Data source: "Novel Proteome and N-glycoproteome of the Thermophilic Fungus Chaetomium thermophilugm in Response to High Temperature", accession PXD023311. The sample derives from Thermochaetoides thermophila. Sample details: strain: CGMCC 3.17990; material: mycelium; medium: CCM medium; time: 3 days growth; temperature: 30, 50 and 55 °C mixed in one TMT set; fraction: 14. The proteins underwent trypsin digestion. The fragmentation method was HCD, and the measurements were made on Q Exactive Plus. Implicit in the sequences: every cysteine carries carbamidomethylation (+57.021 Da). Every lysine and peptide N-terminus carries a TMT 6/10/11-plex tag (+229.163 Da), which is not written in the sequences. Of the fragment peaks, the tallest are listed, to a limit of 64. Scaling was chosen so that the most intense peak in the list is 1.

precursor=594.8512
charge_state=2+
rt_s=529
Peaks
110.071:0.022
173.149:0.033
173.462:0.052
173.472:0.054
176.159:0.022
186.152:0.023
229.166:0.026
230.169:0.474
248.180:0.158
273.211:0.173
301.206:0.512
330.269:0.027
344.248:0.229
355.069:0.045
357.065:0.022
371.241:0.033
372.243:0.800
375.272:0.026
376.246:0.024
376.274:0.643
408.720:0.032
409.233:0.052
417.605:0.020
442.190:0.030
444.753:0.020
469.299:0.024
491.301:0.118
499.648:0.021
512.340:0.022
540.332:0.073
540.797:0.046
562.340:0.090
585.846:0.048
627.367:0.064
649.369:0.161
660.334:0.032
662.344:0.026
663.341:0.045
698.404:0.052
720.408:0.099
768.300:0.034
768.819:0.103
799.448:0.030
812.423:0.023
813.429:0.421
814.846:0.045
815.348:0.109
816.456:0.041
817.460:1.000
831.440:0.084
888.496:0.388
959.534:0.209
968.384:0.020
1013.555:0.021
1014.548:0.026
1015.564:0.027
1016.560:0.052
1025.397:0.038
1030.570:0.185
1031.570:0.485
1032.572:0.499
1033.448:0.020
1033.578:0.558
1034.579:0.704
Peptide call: AAPASADK
Confidence: 99%
Other candidates: n/a
Elemental formula: C46[13C]8H91N11[15N]2O16
Error: -3.1 ppm
Share of listed intensity explained: 58%
Bonds covered: 7 of 7
Species: Chaetomium thermophilum
Residues whose order the peaks leave open: none
Ion assignments: 376.27 (y1); 491.30 (y2); 562.34 (y3); 649.37 (y4); 720.41 (y5); 817.46 (y6); 409.23 (y6++); 888.50 (y7); 444.75 (y7++); 301.21 (b1); 372.24 (b2); 469.30 (b3); 540.33 (b4); 627.37 (b5); 698.40 (b6); 813.43 (b7); 799.45 (y6-H2O); 273.21 (a1); 344.25 (a2); 512.34 (a4); 585.85 (p-H2O++); 442.19 (internal PASAD); 230.17 (cleaved tag)